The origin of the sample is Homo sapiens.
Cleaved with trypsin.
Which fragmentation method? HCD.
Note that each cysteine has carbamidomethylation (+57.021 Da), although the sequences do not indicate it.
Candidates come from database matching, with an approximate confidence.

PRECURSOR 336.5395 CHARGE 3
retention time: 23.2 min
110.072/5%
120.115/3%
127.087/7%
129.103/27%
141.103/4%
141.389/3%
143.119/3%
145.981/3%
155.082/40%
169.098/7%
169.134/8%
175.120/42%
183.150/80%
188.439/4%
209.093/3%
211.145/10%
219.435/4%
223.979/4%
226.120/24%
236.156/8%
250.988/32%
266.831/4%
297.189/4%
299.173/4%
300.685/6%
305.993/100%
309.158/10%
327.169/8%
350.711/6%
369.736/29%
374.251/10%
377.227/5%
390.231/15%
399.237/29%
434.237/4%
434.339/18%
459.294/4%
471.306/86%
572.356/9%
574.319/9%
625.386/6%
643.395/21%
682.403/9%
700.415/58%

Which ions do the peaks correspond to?
127.087 [PG-CO internal] | 141.103 [PA-CO internal] | 155.082 [PG internal] | 169.098 [PA internal] | 175.120 [y1] | 183.150 [a2] | 211.145 [b2] | 226.120 [PGA internal] | 236.156 [y4²⁺] | 327.169 [PGAT internal] | 350.711 [y7²⁺] | 374.251 [y3] | 390.231 [y8-H2O²⁺] | 399.237 [y8²⁺] | 471.306 [y4] | 572.356 [y5] | 625.386 [y6-H2O] | 643.395 [y6] | 682.403 [y7-H2O] | 700.415 [y7]

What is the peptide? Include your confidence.
PLPGATPAKR, probability 0.99

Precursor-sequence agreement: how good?
From the calculated m/z, 336.5381, an error of +4.3 ppm follows.

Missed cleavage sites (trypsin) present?
1: after K9.

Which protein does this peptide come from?
tRNA selenocysteine 1-associated protein 1 (TRNAU1AP, Q9NX07), residues 69 to 78.